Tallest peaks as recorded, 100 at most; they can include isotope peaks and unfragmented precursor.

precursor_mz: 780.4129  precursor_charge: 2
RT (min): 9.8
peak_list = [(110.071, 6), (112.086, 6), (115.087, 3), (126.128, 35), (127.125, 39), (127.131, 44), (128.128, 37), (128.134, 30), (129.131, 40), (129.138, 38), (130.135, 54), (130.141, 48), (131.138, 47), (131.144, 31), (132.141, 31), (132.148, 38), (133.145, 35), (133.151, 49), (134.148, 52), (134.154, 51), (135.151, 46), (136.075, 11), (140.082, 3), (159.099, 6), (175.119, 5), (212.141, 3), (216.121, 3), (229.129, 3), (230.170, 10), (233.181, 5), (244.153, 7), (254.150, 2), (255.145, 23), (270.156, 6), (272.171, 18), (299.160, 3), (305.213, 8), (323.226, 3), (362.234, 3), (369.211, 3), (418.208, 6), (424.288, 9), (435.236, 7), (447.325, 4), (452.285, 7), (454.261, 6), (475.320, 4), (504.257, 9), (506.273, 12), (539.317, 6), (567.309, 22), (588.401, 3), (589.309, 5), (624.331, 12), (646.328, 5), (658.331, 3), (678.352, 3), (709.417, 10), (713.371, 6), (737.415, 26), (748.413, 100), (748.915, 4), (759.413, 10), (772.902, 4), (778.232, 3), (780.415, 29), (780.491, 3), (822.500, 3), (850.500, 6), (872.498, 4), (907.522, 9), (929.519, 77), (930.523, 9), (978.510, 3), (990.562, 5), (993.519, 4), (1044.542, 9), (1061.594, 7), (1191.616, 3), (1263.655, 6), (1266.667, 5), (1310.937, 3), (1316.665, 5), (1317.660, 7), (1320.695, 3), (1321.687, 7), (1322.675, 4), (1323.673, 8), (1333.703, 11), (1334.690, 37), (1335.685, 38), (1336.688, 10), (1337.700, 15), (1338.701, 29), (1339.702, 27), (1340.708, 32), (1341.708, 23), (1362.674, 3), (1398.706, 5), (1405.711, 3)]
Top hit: [+304.2071]-FDGILGM[+15.9949]AYPR (almost certain, 99%)
Intensity explained: 75%
Bond coverage: 10 of 10
Protein match: Cathepsin D (CTSD, P07339)
Protein positions: 195-205
Species: Homo sapiens
Neutral mass: 1558.811 Da
Order not fixed by the main ion series: none
Assignments:
- 112.09: imm(R-NH3)
- 126.13: reporter
- 127.13: reporter
- 127.13: reporter
- 128.13: reporter
- 128.13: reporter
- 129.13: reporter
- 129.14: reporter
- 130.14: reporter
- 130.14: reporter
- 131.14: reporter
- 131.14: reporter
- 132.14: reporter
- 132.15: reporter
- 133.15: reporter
- 133.15: reporter
- 134.15: reporter
- 134.15: reporter
- 135.15: reporter
- 136.08: imm(Y)
- 175.12: y1
- 255.15: y2-NH3
- 272.17: y2
- 305.21: intact tag
- 418.21: y3-NH3
- 424.29: a1
- 435.24: y3
- 452.29: b1
- 506.27: y4
- 539.32: a2
- 567.31: b2
- 589.31: y5-CH4SO
- 624.33: b3
- 646.33: y6-CH4SO
- 709.42: a4
- 737.42: b4
- 748.41: precursor-CH4SO^2+
- 748.92: precursor-CH4SO^2+ isotope
- 759.41: y7-CH4SO
- 780.42: precursor^2+
- 822.50: a5
- 850.50: b5
- 872.50: y8-CH4SO
- 907.52: b6
- 929.52: y9-CH4SO
- 930.52: y9-CH4SO isotope
- 990.56: b7-CH4SO
- 993.52: y9
- 1044.54: y10-CH4SO
- 1061.59: b8-CH4SO

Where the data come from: Organism: Homo sapiens. Sample conditions: run type: fraction series; material: spinal cord tissue; extract: high-pH reversed-phase peptide fraction; fraction: 25. Enzymatic digestion was performed using trypsin. Acquisition details: instrument Orbitrap Astral, fragmentation HCD.